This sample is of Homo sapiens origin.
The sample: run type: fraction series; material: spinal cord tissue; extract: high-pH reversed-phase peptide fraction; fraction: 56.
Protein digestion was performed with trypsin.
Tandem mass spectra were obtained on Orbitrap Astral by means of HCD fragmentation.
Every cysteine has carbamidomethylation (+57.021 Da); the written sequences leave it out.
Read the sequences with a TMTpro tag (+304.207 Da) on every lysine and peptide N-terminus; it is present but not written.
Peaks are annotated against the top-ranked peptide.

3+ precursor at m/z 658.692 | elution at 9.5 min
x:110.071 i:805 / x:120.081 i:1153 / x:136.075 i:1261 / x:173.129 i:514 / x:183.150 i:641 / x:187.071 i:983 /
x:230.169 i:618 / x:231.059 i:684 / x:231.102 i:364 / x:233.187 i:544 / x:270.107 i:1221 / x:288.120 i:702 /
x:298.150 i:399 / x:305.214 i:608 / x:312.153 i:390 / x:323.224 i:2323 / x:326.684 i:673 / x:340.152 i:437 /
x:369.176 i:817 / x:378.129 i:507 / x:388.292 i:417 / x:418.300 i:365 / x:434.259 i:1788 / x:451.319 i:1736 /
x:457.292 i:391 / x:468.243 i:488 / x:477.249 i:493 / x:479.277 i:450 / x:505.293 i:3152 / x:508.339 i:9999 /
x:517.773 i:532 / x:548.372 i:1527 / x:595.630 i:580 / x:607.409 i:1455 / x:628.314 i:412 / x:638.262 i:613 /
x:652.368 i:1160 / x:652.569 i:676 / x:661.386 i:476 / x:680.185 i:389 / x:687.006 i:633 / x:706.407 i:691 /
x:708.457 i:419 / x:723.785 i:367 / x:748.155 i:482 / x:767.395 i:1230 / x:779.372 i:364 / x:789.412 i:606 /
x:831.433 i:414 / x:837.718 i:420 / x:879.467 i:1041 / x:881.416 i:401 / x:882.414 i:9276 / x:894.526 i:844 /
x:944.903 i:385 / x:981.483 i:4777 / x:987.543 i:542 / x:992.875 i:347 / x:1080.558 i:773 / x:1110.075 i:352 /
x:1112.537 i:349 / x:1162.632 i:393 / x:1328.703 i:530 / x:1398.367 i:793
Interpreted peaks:
* 508.339 = y2
* 882.414 = b5
* 981.483 = b6
* 505.293 = b2
* 434.259 = b1
* 451.319 = y1
* 607.409 = y3
* 767.395 = b4
* 270.107 = internal GET-18
* 652.368 = b3
* 120.081 = imm(F)
* 187.071 = internal GE
* 894.526 = y6
* 1080.558 = b7
* 288.120 = internal GET
* 231.059 = internal DD
* 305.214 = intact tag
* 987.543 = parent^2
* 378.129 = internal FDD
* 708.457 = y4
Candidate peptides:
1) EAFDDVVGETVGK [99%]
Formula: C75[13C]14H142N16[15N]4O29 | Calculated mass: 1973.0603 Da | Intensity explained: 62% | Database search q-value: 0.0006 | Protein: Microtubule-associated protein 4 (MAP4, P27816) | Location: 32-44 | Order not fixed by the main ion series: G8-E9